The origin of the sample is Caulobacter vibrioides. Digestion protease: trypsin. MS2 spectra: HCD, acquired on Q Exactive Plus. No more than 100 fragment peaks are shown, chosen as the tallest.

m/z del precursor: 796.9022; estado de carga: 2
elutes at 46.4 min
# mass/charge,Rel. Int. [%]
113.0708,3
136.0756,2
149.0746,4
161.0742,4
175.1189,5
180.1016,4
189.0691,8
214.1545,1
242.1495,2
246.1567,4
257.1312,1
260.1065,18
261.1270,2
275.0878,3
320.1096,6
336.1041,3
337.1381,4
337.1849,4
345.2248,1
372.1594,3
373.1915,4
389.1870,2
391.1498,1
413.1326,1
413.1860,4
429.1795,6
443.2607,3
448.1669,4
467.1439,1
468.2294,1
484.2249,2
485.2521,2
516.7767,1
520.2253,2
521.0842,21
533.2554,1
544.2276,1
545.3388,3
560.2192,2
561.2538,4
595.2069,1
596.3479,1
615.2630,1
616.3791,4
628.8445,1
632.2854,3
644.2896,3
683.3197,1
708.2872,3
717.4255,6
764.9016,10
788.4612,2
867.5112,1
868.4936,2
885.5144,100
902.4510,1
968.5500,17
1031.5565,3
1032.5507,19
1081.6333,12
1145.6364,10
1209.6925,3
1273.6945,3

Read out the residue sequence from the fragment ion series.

The precursor's neutral mass is 1591.790 Da, given m/z 796.9022 and charge 2+.

Beginning at water plus a proton (19.018), read the y ions from the C-terminus:
y1 175.1189: +156.1011 = R
y2 246.1567: +71.0378 = A
y3 345.2248: +99.0681 = V
y5 545.3388: +200.1140 = possibly L/I + S, or T + V
y6 616.3791: +71.0403 = A
y7 717.4255: +101.0464 = T
y8 788.4612: +71.0357 = A
y9 885.5144: +97.0532 = P
y10 1032.5507: +147.0363 = M(+15.99)
y11 1145.6364: +113.0857 = L/I
y12 1273.6945: +128.0581 = Q
Spacing between the final y ion and MH+: 319.10 = an unassigned stretch

b series (read from the N-terminus; start 1.007, a proton):
b2 189.0691: +188.0618 = possibly G + M, or S + T
b3 320.1096: +131.0405 = M
b4 448.1669: +128.0573 = Q
b5 561.2538: +113.0869 = L/I
b6 708.2872: +147.0334 = M(+15.99)

From these steps alone: [188.0618]MQLM(+15.99)PATA[200.1140]VAR. L = Leu or Ile.

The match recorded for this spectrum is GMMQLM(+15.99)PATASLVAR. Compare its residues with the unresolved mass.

188.0618 Da is GM, whose residues add up to 188.062.
200.1140 Da is SL, whose residues add up to 200.116.
Total: 1591.788 Da calculated, 1591.790 Da from the precursor.

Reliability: 0.99
Ions assigned: 161.0742 a2, 175.1189 y1, 189.0691 b2, 214.1545 int(QL-CO), 242.1495 int(QL), 246.1567 y2, 260.1065 int(MQ), 261.1270 int(LM(+15.99)), 320.1096 b3, 345.2248 y3, 373.1915 int(MQL), 389.1870 int(QLM(+15.99)), 391.1498 int(MMQ), 443.2607 y9++, 448.1669 b4, 516.7767 y10++, 520.2253 int(MQLM(+15.99)), 533.2554 a5, 544.2276 b5-NH3, 545.3388 y5, 561.2538 b5, 616.3791 y6, 644.2896 b6-CH4SO, 708.2872 b6, 717.4255 y7, 764.9016 precursor-CH4SO++, 788.4612 y8, 867.5112 y9-H2O, 868.4936 y9-NH3, 885.5144 y9, 968.5500 y10-CH4SO, 1032.5507 y10, 1081.6333 y11-CH4SO, 1145.6364 y11, 1209.6925 y12-CH4SO, 1273.6945 y12